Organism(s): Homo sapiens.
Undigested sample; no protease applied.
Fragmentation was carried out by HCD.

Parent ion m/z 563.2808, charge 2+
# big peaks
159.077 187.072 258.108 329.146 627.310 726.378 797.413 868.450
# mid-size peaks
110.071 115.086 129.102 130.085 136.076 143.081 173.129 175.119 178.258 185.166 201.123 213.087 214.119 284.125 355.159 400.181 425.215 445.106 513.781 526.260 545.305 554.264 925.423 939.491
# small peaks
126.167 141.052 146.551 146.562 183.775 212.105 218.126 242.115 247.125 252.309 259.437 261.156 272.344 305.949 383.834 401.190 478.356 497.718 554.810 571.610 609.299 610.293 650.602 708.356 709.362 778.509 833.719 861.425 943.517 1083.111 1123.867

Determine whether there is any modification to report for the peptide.
No reportable modification.

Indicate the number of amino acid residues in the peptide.
The peptide is 11 residues long.

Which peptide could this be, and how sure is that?
DAAAAVTTSYR
ID confidence: confident

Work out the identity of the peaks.
175.119: y1 +R | 425.215: y3 +SY | 526.260: y4 +T | 627.310: y5 +T | 726.378: y6 +V | 797.413: y7 +A | 868.450: y8 +A | 939.491: y9 +A | 187.072: b2 +DA | 258.108: b3 +A | 329.146: b4 +A | 400.181: b5 +A | 609.299: y5-H2O | 159.077: a2 | 115.086: int AA-CO | 143.081: int AA | 173.129: int VT-CO | 201.123: int VT | 214.119: int AAA | 136.076: immonium Y

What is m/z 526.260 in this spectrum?
The peak at m/z 526.260 is assigned to y4, which represents the last 4 residues (TSYR), charge 1+.

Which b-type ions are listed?
b2, b3, b4 and b5.

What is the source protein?
MAP6 domain-containing protein 1 (MAP6D1, Q9H9H5), residues 124 to 134.